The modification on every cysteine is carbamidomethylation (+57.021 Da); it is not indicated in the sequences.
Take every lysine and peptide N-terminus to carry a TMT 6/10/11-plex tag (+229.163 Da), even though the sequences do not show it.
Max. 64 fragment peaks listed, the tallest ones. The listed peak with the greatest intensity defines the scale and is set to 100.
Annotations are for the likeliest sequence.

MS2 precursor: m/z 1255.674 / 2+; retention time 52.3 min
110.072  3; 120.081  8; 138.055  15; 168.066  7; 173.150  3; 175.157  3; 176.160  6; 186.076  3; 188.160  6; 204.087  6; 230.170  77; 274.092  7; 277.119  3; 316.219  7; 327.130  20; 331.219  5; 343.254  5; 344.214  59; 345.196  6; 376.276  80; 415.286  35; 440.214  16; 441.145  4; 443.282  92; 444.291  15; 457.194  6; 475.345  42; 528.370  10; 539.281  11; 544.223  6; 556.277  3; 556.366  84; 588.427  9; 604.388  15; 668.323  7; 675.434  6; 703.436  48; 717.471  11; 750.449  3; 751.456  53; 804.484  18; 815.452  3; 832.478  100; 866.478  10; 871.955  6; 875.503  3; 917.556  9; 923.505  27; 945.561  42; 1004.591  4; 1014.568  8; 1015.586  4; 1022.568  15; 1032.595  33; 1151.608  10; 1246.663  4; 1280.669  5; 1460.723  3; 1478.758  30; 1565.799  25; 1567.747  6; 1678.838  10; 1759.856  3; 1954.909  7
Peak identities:
| m/z | ion |
|---|---|
| 376.276 | y1 +K |
| 475.345 | y2 +V |
| 604.388 | y3 +E |
| 751.456 | y4 +F |
| 866.478 | y5 +D |
| 923.505 | y6 +G |
| 1022.568 | y7 +V |
| 1151.608 | y8 +E |
| 1280.669 | y9 +E |
| 1478.758 | y11 +PT |
| 1565.799 | y12 +S |
| 344.214 | b1 +N |
| 443.282 | b2 +V |
| 556.366 | b3 +I |
| 703.436 | b4 +F |
| 832.478 | b5 +E |
| 945.561 | b6 +I |
| 1032.595 | b7 +S |
| 815.452 | b5-NH3 |
| 316.219 | a1 |
| 415.286 | a2 |
| 528.370 | a3 |
| 804.484 | a5 |
| 1246.663 | p-H2O²⁺ |
| 277.119 | int. FE |
| 457.194 | int. PTEE |
| 120.081 | imm(F) |
| 230.170 | tag ion |
Interpretation: NVIFEISPTEEVGDFEVK
Est. probability: 0.99
Mods: only the fixed ones; Molecular formula: C109[13C]8H182N22[15N]2O36; Theoretical neutral mass: 2509.3358 Da; Bonds covered: 16 of 17; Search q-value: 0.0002; Residues the ladder does not order: P8-T9

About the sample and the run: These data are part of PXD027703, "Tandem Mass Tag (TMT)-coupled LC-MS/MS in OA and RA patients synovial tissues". Species of origin: Homo sapiens. Recorded for this sample: run type: fraction series; material: synovial tissue; mixed groups: rheumatoid arthritis pools and osteoarthritis pools; extract: high pH reversed-phase peptide fraction. The protease here was trypsin. Fragmentation by HCD; spectra measured on Q Exactive.